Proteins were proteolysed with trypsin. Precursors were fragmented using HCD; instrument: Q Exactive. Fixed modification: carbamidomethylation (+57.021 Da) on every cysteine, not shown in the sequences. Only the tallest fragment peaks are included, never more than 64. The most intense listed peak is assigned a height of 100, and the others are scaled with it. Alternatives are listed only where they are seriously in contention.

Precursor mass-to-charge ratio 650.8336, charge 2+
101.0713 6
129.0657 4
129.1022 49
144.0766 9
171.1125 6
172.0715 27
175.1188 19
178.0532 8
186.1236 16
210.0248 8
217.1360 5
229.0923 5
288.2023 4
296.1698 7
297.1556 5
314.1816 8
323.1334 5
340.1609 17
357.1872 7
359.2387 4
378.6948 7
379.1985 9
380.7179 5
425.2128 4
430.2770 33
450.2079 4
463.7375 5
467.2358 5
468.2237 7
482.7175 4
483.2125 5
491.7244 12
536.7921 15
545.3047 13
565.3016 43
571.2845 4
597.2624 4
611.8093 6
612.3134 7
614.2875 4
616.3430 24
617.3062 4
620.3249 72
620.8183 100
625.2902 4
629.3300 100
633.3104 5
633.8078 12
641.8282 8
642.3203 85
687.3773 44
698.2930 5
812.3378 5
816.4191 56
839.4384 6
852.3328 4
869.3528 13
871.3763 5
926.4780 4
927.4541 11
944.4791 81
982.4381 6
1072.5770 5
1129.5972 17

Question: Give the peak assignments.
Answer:
  175.1188 y1
  288.2023 y2
  359.2387 y3
  430.2770 y4
  545.3047 y5
  616.3430 y6
  687.3773 y7
  816.4191 y8
  944.4791 y9
  1072.5770 y10
  536.7921 y10^2
  1129.5972 y11
  565.3016 y11^2
  172.0715 b1
  229.0923 b2
  357.1872 b3
  614.2875 b5
  926.4780 y9-H2O
  927.4541 y9-NH3
  463.7375 y9-H2O^2
  340.1609 b3-NH3
  467.2358 b4-H2O
  468.2237 b4-NH3
  597.2624 b5-NH3
  144.0766 a1
  641.8282 parent-H2O^2
  642.3203 parent-NH3^2
  186.1236 int. GK
  314.1816 int. GKQ
  101.0713 immonium Q

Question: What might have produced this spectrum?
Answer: [+43.0058]-QGKQEAADAALR (0.85) or another sequence or form (0.15)

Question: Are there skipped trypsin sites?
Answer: 1 skipped, after K3.

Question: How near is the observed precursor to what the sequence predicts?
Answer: The calculated value is m/z 650.8338, and the resulting error is -0.4 ppm.

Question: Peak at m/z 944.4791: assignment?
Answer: The ion y9 accounts for m/z 944.4791: the last 9 residues (QEAADAALR), charge 1+.